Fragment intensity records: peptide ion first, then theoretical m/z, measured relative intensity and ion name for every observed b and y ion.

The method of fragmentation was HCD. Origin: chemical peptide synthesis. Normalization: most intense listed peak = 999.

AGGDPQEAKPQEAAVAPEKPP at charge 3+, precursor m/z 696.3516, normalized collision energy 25
116.0706 86 y1+
129.0659 58 b2+
186.0873 70 b3+
213.1234 999 y2+
284.1605 148 y5++
301.1143 442 b4+
319.6790 49 y6++
341.2183 74 y3+
526.2256 89 b6+
567.3137 708 y5+
617.3273 83 y12++
638.3508 453 y6+
640.2993 249 b13++
655.2682 115 b7+
675.8179 630 b14++
716.8934 134 y14++
725.3521 394 b15++
726.3053 184 b8+
737.4192 203 y7+
760.8706 384 b16++
781.4147 81 y15++
808.4564 134 y8+
845.4440 73 y16++
854.4003 94 b9+
873.9183 47 b18++
879.4935 43 y9+
893.9703 557 y17++
937.9658 124 b19++
1350.6284 52 b14+
1449.6969 78 b15+
1520.7340 107 b16+

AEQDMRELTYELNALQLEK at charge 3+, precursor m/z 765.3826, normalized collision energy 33
147.1128 249 y1+
201.0870 393 b2+
276.1554 215 y2+
329.1456 76 b3+
366.1607 10 b6++
389.2395 396 y3+
430.6820 78 b7++
444.1725 63 b4+
464.7767 11 y8++
487.2240 38 b8++
517.2980 401 y4+
537.7479 136 b9++
619.2795 56 b10++
630.3821 479 y5+
683.8008 85 b11++
701.4192 510 y6+
731.3141 103 b6+
740.3428 11 b12++
797.3643 25 b13++
815.4622 999 y7+
832.8829 140 b14++
860.3567 256 b7+
925.9877 137 y15++
928.5462 642 y8+
973.4407 379 b8+
983.5012 116 y16++
1047.5304 185 y17++
1074.4884 554 b9+
1220.6521 153 y10+
1237.5518 203 b10+
1321.6998 50 y11+
1366.5944 388 b11+
1479.6785 27 b12+
1664.7584 9 b14+

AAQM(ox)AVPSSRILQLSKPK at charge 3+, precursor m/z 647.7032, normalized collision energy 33
143.0815 100 b2+
147.1128 88 y1+
244.1656 561 y2+
271.1401 109 b3+
286.6920 11 y5++
372.2605 48 y3+
418.1755 70 b4+
459.2926 33 y4+
489.2126 70 b5+
572.3766 14 y5+
585.3719 16 y10++
588.2810 17 b6+
628.8879 29 y11++
677.4142 999 y12++
700.4352 14 y6+
726.9485 188 y13++
762.4670 298 y14++
835.9847 195 y15++
900.0140 17 y16++
1353.8213 46 y12+

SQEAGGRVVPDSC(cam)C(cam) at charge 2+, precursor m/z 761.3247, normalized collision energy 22
179.0485 85 y1+
216.0979 86 b2+
339.0791 87 y2+
345.1405 44 b3+
416.1776 27 b4+
426.1112 51 y3+
442.7329 2 b9++
473.1991 6 b5+
491.2592 4 b10++
541.1381 11 y4+
548.7727 2 b11++
589.2581 1 y11++
592.2888 7 b12++
638.1909 999 y5+
653.7794 16 y12++
672.3041 49 b13++
686.3217 18 b7+
717.8087 4 y13++
737.2593 41 y6+
785.3900 39 b8+
836.3277 8 y7+
884.4584 773 b9+
981.5112 8 b10+
992.4288 3 y8+
1049.4503 9 y9+
1096.5382 30 b11+
1106.4717 38 y10+
1177.5089 31 y11+
1183.5702 36 b12+
1306.5514 34 y12+
1343.6008 29 b13+

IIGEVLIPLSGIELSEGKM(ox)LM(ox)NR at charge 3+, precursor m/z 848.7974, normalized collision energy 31
175.1190 34 y1+
227.1754 267 b2+
284.1969 105 b3+
289.1619 17 y2+
413.2395 157 b4+
436.1973 18 y3+
512.3079 316 b5+
549.2814 17 y4+
625.3920 183 b6+
670.3209 10 y11++
696.3168 27 y5+
738.4760 43 b7+
755.3736 18 y13++
798.8896 75 y14++
824.4117 12 y6+
855.4317 20 y15++
881.4332 40 y7+
903.9581 999 y16++
960.5001 207 y17++
1010.4758 26 y8+
1017.0421 191 y18++
1066.5763 92 y19++
1097.5078 58 y9+
1128.6151 40 b21++
1131.0977 17 y20++
1159.6084 124 y21++
1210.5918 25 y10+
1339.6344 44 y11+
1509.7400 27 y13+
1596.7720 13 y14+
1806.9088 67 y16+

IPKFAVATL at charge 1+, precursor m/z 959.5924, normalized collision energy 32
211.1441 197 b2+
233.1496 45 y2+
339.2391 270 b3+
486.3075 536 b4+
557.3446 700 b5+
621.3607 43 y6+
656.4130 999 b6+
727.4501 697 b7+
749.4556 100 y7+
828.4978 415 b8+
846.5084 244 y8+

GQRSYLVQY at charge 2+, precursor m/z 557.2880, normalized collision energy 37
182.0812 355 y1+
186.0873 22 b2+
310.1397 51 y2+
342.1884 83 b3+
353.1876 12 b6++
429.2205 60 b4+
466.7511 20 b8++
592.2838 280 b5+
705.3679 999 b6+
804.4363 457 b7+
932.4948 117 b8+

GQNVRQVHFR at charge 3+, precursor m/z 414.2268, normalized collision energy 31
175.1190 158 y1+
186.0873 92 b2+
230.1268 65 y3++
322.1874 163 y2+
421.7408 99 y6++
459.2463 265 y3+
471.2750 164 y7++
528.2965 999 y8++
533.7807 89 b9++
555.2997 71 b5+
683.3583 67 b6+
686.3733 98 y5+

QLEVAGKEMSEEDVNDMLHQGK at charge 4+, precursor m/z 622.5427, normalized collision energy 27
147.1128 422 y1+
242.1499 188 b2+
332.1928 179 y3+
371.1925 175 b3+
414.7053 123 y7++
428.2322 126 b8++
469.2518 304 y4+
471.7267 235 y8++
521.2609 108 y9++
578.7744 261 y10++
582.3358 318 y5+
598.3195 124 b6+
643.2957 167 y11++
649.6243 406 y17+++
673.3033 999 y18+++
706.3261 503 y19+++
713.3763 232 y6+
749.3403 414 y20+++
751.3330 300 y13++
828.4033 255 y7+
855.4570 170 b8+
881.3746 220 y15++
942.4462 285 y8+

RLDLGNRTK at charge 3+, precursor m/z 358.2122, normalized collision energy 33
147.1128 210 y1+
248.1605 34 y2+
270.1924 152 b2+
288.1666 55 y5++
344.7086 25 y6++
385.2194 999 b3+
404.2616 28 y3+
413.2381 22 b7++
498.3035 53 b4+
518.3045 97 y4+
575.3260 508 y5+
688.4100 39 y6+

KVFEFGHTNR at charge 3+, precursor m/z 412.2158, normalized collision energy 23
175.1190 29 y1+
228.1707 40 b2+
264.1379 127 y4++
289.1619 28 y2+
292.6486 45 y5++
366.1828 202 y6++
375.2391 11 b3+
390.2096 231 y3+
423.2189 77 b7++
430.7041 92 y7++
504.2383 999 y8++
527.2685 66 y4+
553.7725 773 y9++
584.2899 116 y5+
651.3501 14 b5+
708.3715 42 b6+
731.3583 134 y6+
860.4009 92 y7+
1007.4694 14 y8+

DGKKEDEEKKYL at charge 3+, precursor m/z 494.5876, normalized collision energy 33
132.1019 927 y1+
173.0557 116 b2+
276.1812 113 y4++
279.6477 160 b5++
295.1652 599 y2+
301.1506 119 b3+
337.1612 466 b6++
340.7025 430 y5++
401.6825 131 b7++
405.2238 498 y6++
423.2602 273 y3+
429.2456 116 b4+
462.7373 349 y7++
466.2038 144 b8++
527.2586 228 y8++
530.2513 279 b9++
551.3552 289 y4+
558.2882 365 b5+
591.3060 999 y9++
594.2988 883 b10++
655.3535 185 y10++
673.3151 381 b6+
675.8304 806 b11++
680.3978 154 y5+
683.8643 193 y11++
802.3577 186 b7+
809.4404 57 y6+
924.4673 31 y7+
931.4003 137 b8+
1053.5099 23 y8+
1059.4952 125 b9+

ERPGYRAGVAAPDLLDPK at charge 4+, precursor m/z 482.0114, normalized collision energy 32
147.1128 178 y1+
244.1656 943 y2+
286.1510 57 b2+
359.1925 51 y3+
399.2238 85 y7++
444.2278 38 b8++
472.2766 110 y4+
485.2564 19 b14+++
493.7620 204 b9++
529.2805 737 b10++
564.7991 999 b11++
585.3607 113 y5+
599.3320 39 y17+++
613.3254 14 b12++
670.8389 781 b13++
700.3876 117 y6+
727.3810 129 b14++
759.3896 18 b6+
797.4404 119 y7+

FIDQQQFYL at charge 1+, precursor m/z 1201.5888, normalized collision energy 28
261.1598 329 b2+
295.1652 122 y2+
376.1867 314 b3+
442.2336 35 y3+
504.2453 588 b4+
570.2922 151 y4+
632.3038 999 b5+
698.3508 122 y5+
760.3624 893 b6+
826.4094 44 y6+
907.4308 731 b7+
941.4363 52 y7+
1070.4941 241 b8+